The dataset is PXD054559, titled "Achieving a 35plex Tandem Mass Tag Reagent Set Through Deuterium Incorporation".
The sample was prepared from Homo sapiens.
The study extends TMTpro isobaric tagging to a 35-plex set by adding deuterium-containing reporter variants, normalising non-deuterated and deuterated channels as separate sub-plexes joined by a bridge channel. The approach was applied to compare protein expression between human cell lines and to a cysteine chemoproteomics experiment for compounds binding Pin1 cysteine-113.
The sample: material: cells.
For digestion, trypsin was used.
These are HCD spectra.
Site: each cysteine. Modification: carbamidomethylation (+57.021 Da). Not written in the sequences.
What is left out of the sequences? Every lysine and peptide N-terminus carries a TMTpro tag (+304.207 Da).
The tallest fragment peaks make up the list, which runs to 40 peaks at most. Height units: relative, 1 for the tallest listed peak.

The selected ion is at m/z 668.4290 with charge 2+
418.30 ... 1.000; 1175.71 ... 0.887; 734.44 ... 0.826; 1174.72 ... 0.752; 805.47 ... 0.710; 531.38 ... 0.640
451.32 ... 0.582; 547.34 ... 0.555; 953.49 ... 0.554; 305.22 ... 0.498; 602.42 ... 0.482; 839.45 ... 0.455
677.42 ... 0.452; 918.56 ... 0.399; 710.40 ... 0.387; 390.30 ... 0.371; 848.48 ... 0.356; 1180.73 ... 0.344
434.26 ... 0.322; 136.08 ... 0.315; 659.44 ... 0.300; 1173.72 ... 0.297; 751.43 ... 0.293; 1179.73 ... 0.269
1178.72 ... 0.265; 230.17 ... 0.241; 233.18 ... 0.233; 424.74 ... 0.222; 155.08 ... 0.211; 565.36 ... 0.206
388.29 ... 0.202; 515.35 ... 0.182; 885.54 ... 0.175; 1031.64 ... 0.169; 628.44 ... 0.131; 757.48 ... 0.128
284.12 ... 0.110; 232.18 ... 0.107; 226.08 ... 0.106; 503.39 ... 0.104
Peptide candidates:
- LIAGPEK [very high, 98%]
Modifications: only the fixed ones; Explained intensity: 46%; Cleavages seen: 5 of 6; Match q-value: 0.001; Neutral mass: 1334.843 Da
Annotation:
155.08	internal-GP
284.12	internal-GPE
305.22	intact tag
390.30	a1
418.30	b1
451.32	y1
503.39	a2
531.38	b2
602.42	b3
659.44	b4
677.42	y3
734.44	y4
805.47	y5
885.54	b6
918.56	y6